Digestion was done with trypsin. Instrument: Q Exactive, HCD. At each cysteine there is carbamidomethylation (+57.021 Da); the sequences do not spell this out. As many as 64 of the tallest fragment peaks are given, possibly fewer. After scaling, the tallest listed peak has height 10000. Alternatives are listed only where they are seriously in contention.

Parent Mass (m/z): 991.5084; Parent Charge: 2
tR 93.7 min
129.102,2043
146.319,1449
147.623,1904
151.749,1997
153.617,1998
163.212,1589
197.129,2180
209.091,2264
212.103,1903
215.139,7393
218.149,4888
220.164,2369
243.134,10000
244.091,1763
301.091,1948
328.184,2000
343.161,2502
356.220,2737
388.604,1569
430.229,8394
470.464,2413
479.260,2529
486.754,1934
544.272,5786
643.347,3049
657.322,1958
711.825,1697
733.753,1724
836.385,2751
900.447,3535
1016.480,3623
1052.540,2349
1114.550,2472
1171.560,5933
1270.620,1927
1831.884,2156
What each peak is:
ion	m/z
y2	218.149
y4	430.229
y5	544.272
y6	643.347
y9	900.447
y11	1114.550
y12	1171.560
b2	243.134
b3	356.220
y1-H2O	129.102
a2	215.139
NP internal	212.103
DQ internal	244.091
IVD internal	328.184
VDQ internal	343.161
Best hit: EIIVDQLGVDAGEVNPDAK, probability 99%
Monoisotopic mass: 1981.0004 Da
Precursor mass error: +0.9 ppm